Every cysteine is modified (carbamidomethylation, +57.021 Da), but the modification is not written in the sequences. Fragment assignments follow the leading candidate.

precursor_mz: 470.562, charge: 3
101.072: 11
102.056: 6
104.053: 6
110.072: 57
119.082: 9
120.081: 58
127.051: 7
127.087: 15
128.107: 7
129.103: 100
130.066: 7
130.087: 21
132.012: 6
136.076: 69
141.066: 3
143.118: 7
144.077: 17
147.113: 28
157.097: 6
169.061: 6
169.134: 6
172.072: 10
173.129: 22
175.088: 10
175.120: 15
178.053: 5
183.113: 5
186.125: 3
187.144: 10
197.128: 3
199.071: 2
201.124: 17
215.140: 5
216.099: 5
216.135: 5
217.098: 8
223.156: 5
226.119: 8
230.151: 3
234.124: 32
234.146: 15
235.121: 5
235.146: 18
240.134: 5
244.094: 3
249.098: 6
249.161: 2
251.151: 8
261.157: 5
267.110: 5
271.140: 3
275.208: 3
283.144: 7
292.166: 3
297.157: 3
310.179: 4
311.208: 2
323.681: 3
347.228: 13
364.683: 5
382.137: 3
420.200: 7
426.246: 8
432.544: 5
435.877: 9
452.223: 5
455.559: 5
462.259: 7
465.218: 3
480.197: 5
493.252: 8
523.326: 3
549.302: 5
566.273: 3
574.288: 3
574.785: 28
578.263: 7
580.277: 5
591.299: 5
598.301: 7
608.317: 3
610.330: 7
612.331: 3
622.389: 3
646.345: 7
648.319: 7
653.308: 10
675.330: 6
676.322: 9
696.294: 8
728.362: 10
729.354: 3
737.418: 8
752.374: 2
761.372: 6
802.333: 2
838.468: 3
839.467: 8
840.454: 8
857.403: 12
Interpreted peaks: 147.113 y1, 234.146 y2, 347.228 y3, 462.259 y4, 591.299 y5, 728.362 y6, 364.683 y6++, 857.403 y7, 493.252 y8++, 574.785 y9++, 648.319 y10++, 129.103 y1-H2O, 130.087 y1-NH3, 216.135 y2-H2O, 420.200 y7-H2O++, 566.273 y9-NH3++, 234.124 a2, 382.137 internal-HED, 102.056 imm. E, 110.072 imm. H, 120.081 imm. F, 136.076 imm. Y
Putative peptide: NFYKEHEDISK
Certainty: 99%
Modified residues: none; Explained intensity: 50%; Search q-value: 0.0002; Protein match: RNA helicase (PF3D7_1445900, Q8IL13); Residues: 75-85; Protein's organism: Plasmodium falciparum; Precursor neutral mass: 1408.664 Da

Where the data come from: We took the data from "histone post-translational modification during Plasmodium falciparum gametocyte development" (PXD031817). The specimen is from Plasmodium falciparum 3D7. Saponin-released gametocytes lysed in Triton buffer; histones acid-extracted (0.25 M HCl), TCA-precipitated, separated by SDS-PAGE, three gel slices digested with trypsin, chymotrypsin or elastase; NanoAcquity nanoLC coupled to Q Exactive Plus Orbitrap MS/MS. Sample details: strain: 3D7; material: gametocytes; extract: acid-extracted histones, in-gel digest. Protein cleavage by trypsin. Instrument for these spectra: Q Exactive Plus.